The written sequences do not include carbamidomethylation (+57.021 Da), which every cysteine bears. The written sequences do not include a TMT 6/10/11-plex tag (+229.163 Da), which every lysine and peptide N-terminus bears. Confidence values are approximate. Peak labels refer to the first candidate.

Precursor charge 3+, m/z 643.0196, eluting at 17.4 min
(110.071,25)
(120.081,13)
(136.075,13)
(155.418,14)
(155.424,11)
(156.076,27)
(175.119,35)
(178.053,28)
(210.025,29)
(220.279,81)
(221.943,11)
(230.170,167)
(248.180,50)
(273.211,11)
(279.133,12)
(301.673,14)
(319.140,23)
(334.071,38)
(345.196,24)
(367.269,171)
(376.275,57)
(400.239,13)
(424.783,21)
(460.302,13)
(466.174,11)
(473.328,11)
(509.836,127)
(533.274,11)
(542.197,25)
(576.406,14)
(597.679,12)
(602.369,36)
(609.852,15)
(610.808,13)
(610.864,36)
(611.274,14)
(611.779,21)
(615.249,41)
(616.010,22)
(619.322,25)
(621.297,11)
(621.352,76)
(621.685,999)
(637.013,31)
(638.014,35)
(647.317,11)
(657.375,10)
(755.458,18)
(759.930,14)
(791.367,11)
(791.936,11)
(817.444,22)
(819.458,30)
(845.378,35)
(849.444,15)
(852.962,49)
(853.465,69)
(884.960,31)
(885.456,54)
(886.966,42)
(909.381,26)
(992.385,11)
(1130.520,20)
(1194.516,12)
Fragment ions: [(230.170, "tag ion"), (345.196, "b1"), (367.269, "y2++"), (376.275, "y1"), (424.783, "y3++"), (460.302, "y4++"), (509.836, "y5++"), (533.274, "b3"), (619.322, "a4"), (621.685, "precursor-CH4SO+++"), (637.013, "precursor-H2O+++"), (647.317, "b4"), (845.378, "b6-CH4SO"), (909.381, "b6"), (1130.520, "b9-CH4SO"), (1194.516, "b9")]
Rank 1: DSTNM[Oxidation]DVADKK [near certain]
Calculated monoisotopic mass: 1926.0337 Da | Matched intensity: 59% | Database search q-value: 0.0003 | Neutral mass: 1926.037 Da | Residues whose order the peaks leave open: S2-T3, M5-D6

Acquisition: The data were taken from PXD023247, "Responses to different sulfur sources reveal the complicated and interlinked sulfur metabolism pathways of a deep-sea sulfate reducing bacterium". The sample comes from Oceanidesulfovibrio marinus. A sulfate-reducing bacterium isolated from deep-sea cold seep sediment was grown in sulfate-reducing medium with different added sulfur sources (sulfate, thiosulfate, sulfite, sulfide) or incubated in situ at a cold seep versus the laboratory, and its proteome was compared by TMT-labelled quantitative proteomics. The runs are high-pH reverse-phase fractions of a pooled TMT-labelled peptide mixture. Recorded for this sample: run type: fraction series; strain: CS1; material: cells. The protein sample was treated with trypsin for digestion. Spectra from Q Exactive Plus, fragmentation method HCD.